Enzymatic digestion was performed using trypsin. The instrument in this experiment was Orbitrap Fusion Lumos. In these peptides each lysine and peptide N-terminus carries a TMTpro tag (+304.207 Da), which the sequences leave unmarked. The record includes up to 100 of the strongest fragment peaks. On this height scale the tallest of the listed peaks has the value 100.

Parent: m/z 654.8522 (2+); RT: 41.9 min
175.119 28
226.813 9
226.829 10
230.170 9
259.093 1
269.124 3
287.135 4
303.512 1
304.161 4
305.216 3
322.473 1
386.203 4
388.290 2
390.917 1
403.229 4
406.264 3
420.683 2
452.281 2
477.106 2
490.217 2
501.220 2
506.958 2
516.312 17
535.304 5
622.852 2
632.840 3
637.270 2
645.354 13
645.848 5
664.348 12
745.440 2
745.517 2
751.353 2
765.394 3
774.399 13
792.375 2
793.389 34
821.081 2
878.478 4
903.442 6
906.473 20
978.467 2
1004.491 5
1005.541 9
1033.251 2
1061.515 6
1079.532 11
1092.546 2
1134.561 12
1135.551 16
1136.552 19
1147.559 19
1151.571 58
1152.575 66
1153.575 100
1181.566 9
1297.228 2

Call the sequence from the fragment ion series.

Precursor record: m/z 654.8522 | charge 2+ | neutral mass 1307.690 Da.

Start at 19.018 (water plus a proton) and follow the y series from the C-terminus:
y1 175.119: +156.101 = R
y2 304.161: +129.042 = E
y3 403.229: +99.068 = V
y4 516.312: +113.083 = L/I
y5 645.354: +129.042 = E
y6 774.399: +129.045 = E
y7 903.442: +129.043 = E
Step from the final y ion to the whole peptide (MH+): 405.26 = T with the terminal +304.21

b series from the N-terminal end, starting value H+ (1.007):
b1 406.264: +405.257 = T with the terminal +304.21
b2 535.304: +129.040 = E
b3 664.348: +129.044 = E
b4 793.389: +129.041 = E
b5 906.473: +113.084 = L/I
b6 1005.541: +99.068 = V
Remaining mass between the last b ion and MH+ - H2O: 285.15 = a gap that could be E + R, or V + W

TEEEIVER is the matched peptide, and its calculated mass is 1307.689 Da. Caveat: nothing in these steps tells L from I.

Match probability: 0.99
Fragment matches: y1 = 175.119, y2-NH3 = 287.135, y2 = 304.161, intact tag = 305.216, y3-NH3 = 386.203, y3 = 403.229, b1 = 406.264, int(EEEI) = 501.220, y4 = 516.312, b2 = 535.304, y5 = 645.354, precursor-H2O^2+ = 645.848, b3 = 664.348, a4 = 765.394, y6 = 774.399, b4 = 793.389, a5 = 878.478, y7 = 903.442, b5 = 906.473, b6 = 1005.541